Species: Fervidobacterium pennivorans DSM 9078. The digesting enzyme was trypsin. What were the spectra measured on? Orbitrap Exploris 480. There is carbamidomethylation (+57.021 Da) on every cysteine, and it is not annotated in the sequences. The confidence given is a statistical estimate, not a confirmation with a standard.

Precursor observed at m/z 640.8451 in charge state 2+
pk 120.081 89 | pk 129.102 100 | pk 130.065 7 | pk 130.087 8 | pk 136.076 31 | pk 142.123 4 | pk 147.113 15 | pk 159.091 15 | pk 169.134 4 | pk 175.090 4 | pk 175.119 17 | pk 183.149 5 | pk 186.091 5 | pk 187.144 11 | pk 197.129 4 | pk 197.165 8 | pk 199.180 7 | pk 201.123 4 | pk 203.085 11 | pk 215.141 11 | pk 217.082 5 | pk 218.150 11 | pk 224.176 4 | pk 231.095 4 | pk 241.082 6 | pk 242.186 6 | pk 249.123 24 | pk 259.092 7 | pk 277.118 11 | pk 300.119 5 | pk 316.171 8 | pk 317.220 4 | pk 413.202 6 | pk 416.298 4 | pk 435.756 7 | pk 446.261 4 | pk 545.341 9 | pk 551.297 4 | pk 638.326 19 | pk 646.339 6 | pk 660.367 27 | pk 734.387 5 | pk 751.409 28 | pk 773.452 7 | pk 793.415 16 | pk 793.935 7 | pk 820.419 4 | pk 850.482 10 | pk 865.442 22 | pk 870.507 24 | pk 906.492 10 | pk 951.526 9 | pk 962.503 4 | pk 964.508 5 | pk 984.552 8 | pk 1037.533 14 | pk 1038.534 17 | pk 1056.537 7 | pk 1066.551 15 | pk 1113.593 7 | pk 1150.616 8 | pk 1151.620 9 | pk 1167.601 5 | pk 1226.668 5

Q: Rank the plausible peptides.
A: LTDTVLSVYRN
Est. probability: 99%
Alternatives: -

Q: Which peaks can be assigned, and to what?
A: 136.076 is immonium Y | 187.144 is a2 | 197.129 is b2-H2O | 215.141 is b2 | 413.202 is b4-H2O | 551.297 is y4 | 638.326 is y5 | 734.387 is y6-NH3 | 751.409 is y6 | 850.482 is y7 | 951.526 is y8 | 1066.551 is y9 | 1167.601 is y10

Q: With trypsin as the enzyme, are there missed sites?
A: missed=1; after R10.

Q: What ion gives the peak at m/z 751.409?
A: m/z 751.409, ion y6, the last 6 residues (LSVYRN), charge 1+.

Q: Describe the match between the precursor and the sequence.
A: Theoretical m/z 640.8459; mass error -1.2 ppm.